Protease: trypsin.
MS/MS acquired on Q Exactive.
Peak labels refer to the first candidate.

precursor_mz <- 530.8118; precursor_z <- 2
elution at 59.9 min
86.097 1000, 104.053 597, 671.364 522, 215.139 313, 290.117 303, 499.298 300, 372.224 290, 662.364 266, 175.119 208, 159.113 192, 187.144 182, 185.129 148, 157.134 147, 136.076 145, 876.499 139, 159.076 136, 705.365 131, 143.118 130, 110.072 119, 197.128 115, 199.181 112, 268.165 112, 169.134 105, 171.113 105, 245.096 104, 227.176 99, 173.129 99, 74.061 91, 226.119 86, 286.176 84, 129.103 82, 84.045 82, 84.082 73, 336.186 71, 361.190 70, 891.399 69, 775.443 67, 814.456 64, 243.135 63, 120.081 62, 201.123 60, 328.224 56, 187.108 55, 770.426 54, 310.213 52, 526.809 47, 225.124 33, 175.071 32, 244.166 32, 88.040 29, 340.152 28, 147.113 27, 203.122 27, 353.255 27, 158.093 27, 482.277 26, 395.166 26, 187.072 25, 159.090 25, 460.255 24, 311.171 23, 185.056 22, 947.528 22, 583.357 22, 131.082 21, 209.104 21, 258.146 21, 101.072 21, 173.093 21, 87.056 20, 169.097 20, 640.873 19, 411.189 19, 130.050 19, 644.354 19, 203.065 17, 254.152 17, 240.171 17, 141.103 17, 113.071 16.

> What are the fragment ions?
175.119 (y(1)), 499.298 (y(4)), 662.364 (y(5)), 775.443 (y(6)), 876.499 (y(7)), 947.528 (y(8)), 185.129 (b(2)), 286.176 (b(3)), 158.093 (y(1)-NH3), 482.277 (y(4)-NH3), 268.165 (b(3)-H2O), 157.134 (a(2)), 74.061 (T immonium), 86.097 (L/I immonium), 87.056 (N immonium), 136.076 (Y immonium)

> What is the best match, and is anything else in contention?
1. LATLYPNLR (prob. 0.99)

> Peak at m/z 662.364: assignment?
At m/z 662.364: y(5), corresponding to the last 5 residues (YPNLR), charge 1+.

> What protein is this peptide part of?
Uncharacterized protein (Pden_2792, A1B5T2), residues 190 to 198.

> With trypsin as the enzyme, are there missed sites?
No.